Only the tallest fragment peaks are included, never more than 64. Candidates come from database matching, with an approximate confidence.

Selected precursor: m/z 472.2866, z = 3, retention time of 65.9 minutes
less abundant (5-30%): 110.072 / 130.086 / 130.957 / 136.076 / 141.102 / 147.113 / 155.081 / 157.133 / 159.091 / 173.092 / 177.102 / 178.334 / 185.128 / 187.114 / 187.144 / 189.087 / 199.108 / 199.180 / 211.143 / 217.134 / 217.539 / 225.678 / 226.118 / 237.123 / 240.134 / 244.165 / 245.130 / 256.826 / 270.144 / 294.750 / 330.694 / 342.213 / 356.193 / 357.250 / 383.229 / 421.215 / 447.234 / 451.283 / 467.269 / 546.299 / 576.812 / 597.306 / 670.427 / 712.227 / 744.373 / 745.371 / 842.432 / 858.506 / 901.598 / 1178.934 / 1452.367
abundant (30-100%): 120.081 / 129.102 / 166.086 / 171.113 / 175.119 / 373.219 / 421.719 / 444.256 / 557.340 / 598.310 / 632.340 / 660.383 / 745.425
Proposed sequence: KAYPTALILAPTR
Estimated probability: 0.99
PTMs: none
Calculated mass: 1413.8344 Da
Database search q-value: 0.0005
Species: Phaffia rhodozyma
Peak identities: 136.08 -> Imm-Y | 175.12 -> y1 | 187.11 -> y3++ | 270.14 -> PTA internal | 356.19 -> y3-NH3 | 373.22 -> y3 | 383.23 -> PTAL internal | 444.26 -> y4 | 557.34 -> y5 | 632.34 -> b6 | 670.43 -> y6 | 745.43 -> b7 | 858.51 -> b8

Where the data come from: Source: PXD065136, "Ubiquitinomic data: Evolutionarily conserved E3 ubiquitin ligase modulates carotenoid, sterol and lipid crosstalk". In terms of species, the sample is from Phaffia rhodozyma. Sample conditions: strain: CBS 6938; material: cells; time: 12 h culture; extract: K-ε-GG ubiquitin remnant peptide enrichment. The peptides result from digestion with trypsin. Spectra were acquired by HCD fragmentation; the instrument was Q Exactive HF-X.